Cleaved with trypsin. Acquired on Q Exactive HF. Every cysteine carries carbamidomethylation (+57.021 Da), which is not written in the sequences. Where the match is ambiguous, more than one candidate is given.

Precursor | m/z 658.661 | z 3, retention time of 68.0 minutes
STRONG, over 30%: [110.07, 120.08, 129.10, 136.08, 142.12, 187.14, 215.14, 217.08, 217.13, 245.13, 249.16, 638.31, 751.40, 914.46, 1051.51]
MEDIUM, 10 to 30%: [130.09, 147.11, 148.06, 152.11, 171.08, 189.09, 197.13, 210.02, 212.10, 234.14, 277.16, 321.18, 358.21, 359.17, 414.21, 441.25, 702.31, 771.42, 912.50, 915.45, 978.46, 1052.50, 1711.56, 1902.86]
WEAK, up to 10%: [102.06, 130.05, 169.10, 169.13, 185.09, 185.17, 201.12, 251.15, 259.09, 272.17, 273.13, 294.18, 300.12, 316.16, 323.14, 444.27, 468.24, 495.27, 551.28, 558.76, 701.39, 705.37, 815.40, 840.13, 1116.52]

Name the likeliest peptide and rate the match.
ITSEAPFLHYLSM(ox)FSSK
Est. probability: 0.99

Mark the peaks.
a2 = 187.14 | immonium Y = 136.08 | immonium F = 120.08 | y8-64 = 914.46 | b2 = 215.14 | y7-64 = 751.40 | y1-18 = 129.10 | immonium H = 110.07 | y6-64 = 638.31 | y1 = 147.11 | y8 = 978.46 | y1-17 = 130.09 | y2 = 234.14 | y3 = 321.18 | int. PFL = 358.21 | b2-18 = 197.13 | y6 = 702.31 | int. LHY = 414.21 | int. PFLHYL = 771.42 | immonium E = 102.06 | y7 = 815.40 | int. PFLH = 495.27 | y5-64 = 551.28

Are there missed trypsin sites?
Zero missed sites.

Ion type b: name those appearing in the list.
b2.

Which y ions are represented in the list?
y1, y2, y3, y6, y7 and y8.

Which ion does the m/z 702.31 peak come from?
The ion at m/z 702.31 is y6, corresponding to the last 6 residues (SMFSSK), charge 1+.